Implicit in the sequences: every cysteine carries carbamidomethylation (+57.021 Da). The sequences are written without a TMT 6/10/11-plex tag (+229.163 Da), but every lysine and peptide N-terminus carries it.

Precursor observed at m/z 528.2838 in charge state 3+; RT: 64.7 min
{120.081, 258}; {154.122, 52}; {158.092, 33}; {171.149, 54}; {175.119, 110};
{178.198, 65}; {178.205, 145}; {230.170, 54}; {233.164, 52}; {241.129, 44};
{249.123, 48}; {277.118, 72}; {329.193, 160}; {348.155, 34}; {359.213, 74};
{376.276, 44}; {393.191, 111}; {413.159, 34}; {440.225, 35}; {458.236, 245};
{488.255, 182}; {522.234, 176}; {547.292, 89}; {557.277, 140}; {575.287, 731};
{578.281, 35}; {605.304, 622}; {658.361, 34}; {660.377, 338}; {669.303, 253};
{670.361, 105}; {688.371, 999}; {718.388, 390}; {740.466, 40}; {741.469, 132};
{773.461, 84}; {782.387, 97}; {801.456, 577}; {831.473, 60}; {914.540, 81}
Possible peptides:
  EESLLLFEAM(+15.99)R (confidence 99%)
Modified residues: oxidation on M10 | Calculated monoisotopic mass: 1581.8275 Da | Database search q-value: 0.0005 | Species: Mus musculus | Neutral mass: 1581.830 Da | Residues the ladder does not order: A9-M10
Assignments:
b(4)+: 688.371
b(3)+: 575.287
y(5)-CH4SO+: 605.304
b(5)+: 801.456
y(6)-CH4SO+: 718.388
a(4)+: 660.377
Imm-F: 120.081
y(5)+: 669.303
y(4)-CH4SO+: 458.236
b(2)+: 488.255
y(4)+: 522.234
y(3)-CH4SO+: 329.193
b(3)-H2O+: 557.277
y(3)+: 393.191
y(1)+: 175.119
b(4)-H2O+: 670.361
y(6)+: 782.387
a(3)+: 547.292
a(5)+: 773.461
b(6)+: 914.540
b(1)+: 359.213
int. FE: 277.118
y(7)-CH4SO+: 831.473
whole tag: 230.170
int. FE-CO: 249.123
int. FEA: 348.155
y(1)-NH3+: 158.092

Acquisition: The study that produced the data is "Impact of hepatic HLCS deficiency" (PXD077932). The sample was sourced from Mus musculus. Liver lysed in 8 M urea/TEAB, digested with LysC and trypsin, TMT 10-plex labelled, basic pH reverse-phase fractionation into 24 fractions, each run 2 h on Easy nLC 1200 with Orbitrap Fusion Lumos, HCD MS2. Experimental condition: run type: fraction series; material: liver; genotype: Hlcs floxed; time: 24 h fasted; tmt mix: eGFP-injected control and iCre-injected Hlcs liver knockout; fraction: 15. The digestion used trypsin. Mass spectrometer: Orbitrap Fusion Lumos. Fragmentation method: HCD.